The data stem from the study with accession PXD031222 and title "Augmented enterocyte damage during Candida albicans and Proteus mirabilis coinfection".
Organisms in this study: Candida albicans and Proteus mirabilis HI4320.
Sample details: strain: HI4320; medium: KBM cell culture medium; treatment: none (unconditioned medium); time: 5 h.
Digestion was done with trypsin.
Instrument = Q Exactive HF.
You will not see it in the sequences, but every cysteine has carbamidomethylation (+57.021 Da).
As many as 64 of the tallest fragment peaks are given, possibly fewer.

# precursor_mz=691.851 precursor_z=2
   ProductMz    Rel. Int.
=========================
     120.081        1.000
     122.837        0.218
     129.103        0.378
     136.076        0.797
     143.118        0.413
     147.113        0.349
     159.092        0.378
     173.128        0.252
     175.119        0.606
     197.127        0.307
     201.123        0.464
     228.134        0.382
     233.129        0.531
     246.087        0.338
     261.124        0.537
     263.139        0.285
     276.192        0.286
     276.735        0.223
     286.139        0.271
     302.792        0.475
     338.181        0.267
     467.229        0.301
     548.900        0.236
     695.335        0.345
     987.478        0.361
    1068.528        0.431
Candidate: GGLSPYILDEYR [very strong, 99%]
Modifications: none
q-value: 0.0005
Source protein: Hydrolase (PMI0546, B4ESN6)
Order not fixed by the main ion series: G1-L3, P5-I7, L8-D9
Fragment ions: 136.076 (imm(Y)); 175.119 (y1); 228.134 (b3); 338.181 (y2); 467.229 (y3); 695.335 (y5); 1068.528 (y8)